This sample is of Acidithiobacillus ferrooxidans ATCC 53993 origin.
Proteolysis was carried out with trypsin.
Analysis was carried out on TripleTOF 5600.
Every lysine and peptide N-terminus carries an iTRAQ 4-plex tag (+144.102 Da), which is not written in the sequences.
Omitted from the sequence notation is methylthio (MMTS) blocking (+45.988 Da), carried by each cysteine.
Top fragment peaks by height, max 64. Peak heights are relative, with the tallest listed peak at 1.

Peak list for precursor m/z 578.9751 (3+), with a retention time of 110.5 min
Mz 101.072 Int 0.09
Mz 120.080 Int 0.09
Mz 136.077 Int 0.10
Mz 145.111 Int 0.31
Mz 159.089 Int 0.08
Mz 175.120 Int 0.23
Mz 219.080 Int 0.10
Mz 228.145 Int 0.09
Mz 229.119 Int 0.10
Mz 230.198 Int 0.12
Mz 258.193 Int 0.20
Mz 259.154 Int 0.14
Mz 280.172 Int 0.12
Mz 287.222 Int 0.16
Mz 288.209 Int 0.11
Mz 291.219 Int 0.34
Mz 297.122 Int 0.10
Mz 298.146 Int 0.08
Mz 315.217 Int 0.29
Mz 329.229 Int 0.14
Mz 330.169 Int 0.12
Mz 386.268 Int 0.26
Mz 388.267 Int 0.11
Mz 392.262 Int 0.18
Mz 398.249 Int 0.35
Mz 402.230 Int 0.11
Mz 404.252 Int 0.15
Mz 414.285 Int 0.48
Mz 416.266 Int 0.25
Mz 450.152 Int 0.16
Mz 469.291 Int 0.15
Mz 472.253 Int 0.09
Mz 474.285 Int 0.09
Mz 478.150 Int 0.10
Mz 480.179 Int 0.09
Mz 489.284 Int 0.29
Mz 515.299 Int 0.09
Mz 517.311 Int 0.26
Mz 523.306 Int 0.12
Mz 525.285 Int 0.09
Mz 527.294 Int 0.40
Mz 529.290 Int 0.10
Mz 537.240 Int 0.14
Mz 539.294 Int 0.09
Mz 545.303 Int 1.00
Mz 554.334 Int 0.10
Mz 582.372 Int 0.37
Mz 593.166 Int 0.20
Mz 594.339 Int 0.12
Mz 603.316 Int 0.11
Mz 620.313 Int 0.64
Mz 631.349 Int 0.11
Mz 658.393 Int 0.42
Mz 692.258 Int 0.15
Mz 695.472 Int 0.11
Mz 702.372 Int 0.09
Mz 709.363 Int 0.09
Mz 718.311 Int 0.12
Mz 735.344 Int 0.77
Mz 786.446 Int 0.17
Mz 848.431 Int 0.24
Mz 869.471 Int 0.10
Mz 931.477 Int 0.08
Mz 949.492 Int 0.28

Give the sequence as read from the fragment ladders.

The precursor sits at m/z 578.9751 with charge 3+, so the neutral mass is 1733.903 Da.

The y series is read from the C-terminus and starts from water plus a proton (19.018):
y1 175.120: +156.102 = R
y(n) 489.284: +314.164 = a gap (residues unknown)
y(n) 620.313: +131.029 = M
y(n) 735.344: +115.031 = D
y(n) 848.431: +113.087 = L/I
y(n) 949.492: +101.061 = T
Intact peptide (MH+) less the final y ion: 785.42 = a gap (residues unknown)

b series, reading in from the N-terminus, initial value a proton (1.007):
b1 258.193: +257.186 = L/I with the terminal +144.10
b2 329.229: +71.036 = A
b3 416.266: +87.037 = S
b4 545.303: +129.037 = E
b5 658.393: +113.090 = L/I
b6 786.446: +128.053 = Q

Together the steps give LASELQTLDM<gap 314.164>R, with each open stretch written as its mass. Leu and Ile weigh the same, so both are written L.

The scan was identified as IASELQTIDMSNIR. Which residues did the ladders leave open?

- SNI: calculated 314.159, observed 314.164
The whole peptide comes to 1733.910 Da, against 1733.903 measured.

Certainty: confident
What each peak is:
175.120  y1+
489.284  y4+
620.313  y5+
735.344  y6+
848.431  y7+
949.492  y8+
258.193  b1+
329.229  b2+
416.266  b3+
545.303  b4+
658.393  b5+
786.446  b6+
472.253  y4-NH3+
718.311  y6-NH3+
931.477  y8-H2O+
398.249  b3-H2O+
527.294  b4-H2O+
869.471  b7-H2O+
230.198  a1+
388.267  a3+
517.311  a4+
219.080  int. MS
229.119  int. ID
330.169  int. SEL
101.072  imm. Q